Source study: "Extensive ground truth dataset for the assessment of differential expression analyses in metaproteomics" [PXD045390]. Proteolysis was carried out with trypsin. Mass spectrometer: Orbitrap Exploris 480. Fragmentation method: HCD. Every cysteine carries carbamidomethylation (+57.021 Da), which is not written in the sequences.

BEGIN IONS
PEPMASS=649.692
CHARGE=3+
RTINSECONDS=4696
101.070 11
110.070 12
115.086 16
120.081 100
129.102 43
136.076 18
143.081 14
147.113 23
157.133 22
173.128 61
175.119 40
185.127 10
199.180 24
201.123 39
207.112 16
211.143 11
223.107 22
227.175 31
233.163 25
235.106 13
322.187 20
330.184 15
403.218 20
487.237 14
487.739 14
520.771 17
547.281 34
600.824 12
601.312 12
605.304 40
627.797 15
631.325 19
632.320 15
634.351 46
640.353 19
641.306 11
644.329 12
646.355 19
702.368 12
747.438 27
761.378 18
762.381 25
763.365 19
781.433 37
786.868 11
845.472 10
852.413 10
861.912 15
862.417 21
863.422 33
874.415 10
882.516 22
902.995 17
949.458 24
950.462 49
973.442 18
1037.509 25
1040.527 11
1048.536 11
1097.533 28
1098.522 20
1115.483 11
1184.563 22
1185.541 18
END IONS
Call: AADKGYRPDLLISSTALR (confidence 90%)
Modified residues: none | Elemental formula: C85H143N25O27 | Backbone bonds with an ion: 8 of 17 | Observed mass: 1946.054 Da
Ions assigned:
  175.119 y1
  634.351 y6
  747.438 y7
  781.433 y14 2+
  845.472 y15 2+
  902.995 y16 2+
  143.081 b2
  762.381 b7
  487.739 b9 2+
  600.824 b11 2+
  115.086 a2
  136.076 Y immonium
Likely interfering peptide: LSFSTDVGESVR [z=2] - b2 201.123, y5 547.281, y6 646.355, y7 761.378, y9 949.458